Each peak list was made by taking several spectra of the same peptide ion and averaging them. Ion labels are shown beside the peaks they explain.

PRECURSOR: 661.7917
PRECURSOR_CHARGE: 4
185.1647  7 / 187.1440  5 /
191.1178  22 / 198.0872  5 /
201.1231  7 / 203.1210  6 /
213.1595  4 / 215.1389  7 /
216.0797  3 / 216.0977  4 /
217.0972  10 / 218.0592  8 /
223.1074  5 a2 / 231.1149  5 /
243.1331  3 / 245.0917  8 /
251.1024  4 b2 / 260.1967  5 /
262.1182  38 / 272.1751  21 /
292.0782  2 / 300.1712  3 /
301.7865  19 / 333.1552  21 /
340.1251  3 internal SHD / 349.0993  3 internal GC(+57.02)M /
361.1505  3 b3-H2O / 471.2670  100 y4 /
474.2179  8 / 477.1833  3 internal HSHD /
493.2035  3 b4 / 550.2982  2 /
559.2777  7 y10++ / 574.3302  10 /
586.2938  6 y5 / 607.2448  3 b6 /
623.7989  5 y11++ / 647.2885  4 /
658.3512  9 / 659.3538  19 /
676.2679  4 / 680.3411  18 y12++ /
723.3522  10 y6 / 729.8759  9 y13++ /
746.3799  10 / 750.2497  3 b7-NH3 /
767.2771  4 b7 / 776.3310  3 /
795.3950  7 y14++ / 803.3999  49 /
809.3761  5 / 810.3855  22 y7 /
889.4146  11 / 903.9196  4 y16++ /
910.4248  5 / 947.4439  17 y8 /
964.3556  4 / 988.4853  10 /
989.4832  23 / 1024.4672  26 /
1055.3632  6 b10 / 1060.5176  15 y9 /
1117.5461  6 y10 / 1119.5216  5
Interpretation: YSQNGGC(+57.02)AGC(+57.02)MVLEGIHSHDPQAR [firm]
Mods: carbamidomethylation on C7 and carbamidomethylation on C10; Chemical formula: C107H166N36O37S3; Protein match: HTH-type transcriptional repressor BdcR (bdcR, P39334); Protein's organism: Escherichia coli; Residues whose order the peaks leave open: Y1-S2, Q3-N4, G9-C10, P21-R24

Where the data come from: Sample from Escherichia coli. Fragmentation used: HCD.